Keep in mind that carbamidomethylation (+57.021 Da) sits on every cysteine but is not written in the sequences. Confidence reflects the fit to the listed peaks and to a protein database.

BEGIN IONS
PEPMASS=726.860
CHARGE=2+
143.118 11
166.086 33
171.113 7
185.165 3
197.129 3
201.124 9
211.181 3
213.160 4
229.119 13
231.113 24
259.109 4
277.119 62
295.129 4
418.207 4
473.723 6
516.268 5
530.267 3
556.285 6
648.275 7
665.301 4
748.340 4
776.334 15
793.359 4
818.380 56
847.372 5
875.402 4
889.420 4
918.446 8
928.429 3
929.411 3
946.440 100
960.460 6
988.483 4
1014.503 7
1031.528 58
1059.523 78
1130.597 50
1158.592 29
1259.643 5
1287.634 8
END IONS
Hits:
* AVNDRFDQLVEF [high]
Modified residues: none; Molecular formula: C65H97N17O21; Calculated mass: 1451.7045 Da; Intensity explained: 84%; Cleavages seen: 7 of 11; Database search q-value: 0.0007; From protein: ATPase family AAA domain-containing protein 3 (atad-3, Q20748); Location: 459-470; Organism: Caenorhabditis elegans; Measured neutral mass: 1451.705 Da; Order taken from the database: A1-V2, N3-R5, F6-D7
Annotated peaks:
- a2, 143.118
- y1, 166.086
- b2, 171.113
- int. LV-CO, 185.165
- int. VE-CO, 201.124
- int. LV, 213.160
- int. VE, 229.119
- y2-H2O, 277.119
- y2, 295.129
- b8++, 473.723
- b9++, 530.267
- b5, 556.285
- b7, 818.380
- a8, 918.446
- b8-H2O, 928.429
- b8-NH3, 929.411
- b8, 946.440
- a9, 1031.528
- b9, 1059.523
- a10, 1130.597
- b10, 1158.592
- a11, 1259.643
- b11, 1287.634

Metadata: Sample: Caenorhabditis elegans. Sample conditions: strain: syp-4::ha(ie29); gfp::cosa-1(meIs8); genotype: HA-tagged SYP-4, GFP-tagged COSA-1; material: meiotic nuclei from germline; time: young adult (48 hours after L1); medium: peptone-enriched nematode growth medium with E. coli OP50; treatment: bait: anti-HA antibody (SYP-4::HA); extract: anti-HA immunoprecipitation, in-gel digestion. Proteins were cut into peptides with chymotrypsin.